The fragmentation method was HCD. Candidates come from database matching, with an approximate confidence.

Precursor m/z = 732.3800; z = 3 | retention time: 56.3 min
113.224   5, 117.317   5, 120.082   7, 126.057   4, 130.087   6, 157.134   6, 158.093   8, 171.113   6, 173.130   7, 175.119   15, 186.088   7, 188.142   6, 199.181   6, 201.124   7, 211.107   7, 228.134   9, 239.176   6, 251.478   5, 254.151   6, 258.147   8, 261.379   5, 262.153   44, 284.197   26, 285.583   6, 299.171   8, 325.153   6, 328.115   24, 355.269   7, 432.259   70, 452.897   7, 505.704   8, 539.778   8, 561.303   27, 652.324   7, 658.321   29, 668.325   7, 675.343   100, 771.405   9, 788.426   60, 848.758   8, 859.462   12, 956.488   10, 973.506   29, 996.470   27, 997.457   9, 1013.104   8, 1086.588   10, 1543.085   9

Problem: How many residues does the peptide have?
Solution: Number of residues: 21.

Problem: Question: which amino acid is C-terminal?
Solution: Arginine, R.

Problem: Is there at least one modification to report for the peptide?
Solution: Negative.

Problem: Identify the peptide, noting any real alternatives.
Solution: LGIVGDNPDDLLNALNEGISR
How sure: very high, 99%

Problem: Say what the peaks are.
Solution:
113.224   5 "unknown", 117.317   5 "unknown", 120.082   7 "unknown", 126.057   4 "unknown", 130.087   6 "unknown", 157.134   6 "unknown", 158.093   8 "y(1)-17", 171.113   6 "b(2)", 173.130   7 "IS-28 internal", 175.119   15 "y(1)", 186.088   7 "NA internal", 188.142   6 "unknown", 199.181   6 "unknown", 201.124   7 "IS internal", 211.107   7 "unknown", 228.134   9 "LN internal", 239.176   6 "unknown", 251.478   5 "unknown", 254.151   6 "unknown", 258.147   8 "GIS internal", 261.379   5 "unknown", 262.153   44 "y(2)", 284.197   26 "b(3)", 285.583   6 "unknown", 299.171   8 "LNA internal", 325.153   6 "unknown", 328.115   24 "PDD internal", 355.269   7 "unknown", 432.259   70 "y(4)", 452.897   7 "unknown", 505.704   8 "unknown", 539.778   8 "unknown", 561.303   27 "y(5)", 652.324   7 "b(7)-17", 658.321   29 "y(6)-17", 668.325   7 "PDDLLN internal", 675.343   100 "y(6)", 771.405   9 "y(7)-17", 788.426   60 "y(7)", 848.758   8 "unknown", 859.462   12 "y(8)", 956.488   10 "y(18)(2+)", 973.506   29 "y(9)", 996.470   27 "b(10)", 997.457   9 "unknown", 1013.104   8 "unknown", 1086.588   10 "y(10)", 1543.085   9 "unknown"

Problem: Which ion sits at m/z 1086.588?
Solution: The identity of the m/z 1086.588 peak is y(10): the last 10 residues (LNALNEGISR), charge 1+.

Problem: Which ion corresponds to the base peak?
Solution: m/z 675.343 = y(6); the last 6 residues (NEGISR), charge 1+.

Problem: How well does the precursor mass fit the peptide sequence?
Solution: The m/z calculates to 732.3816, so the error is -2.2 ppm.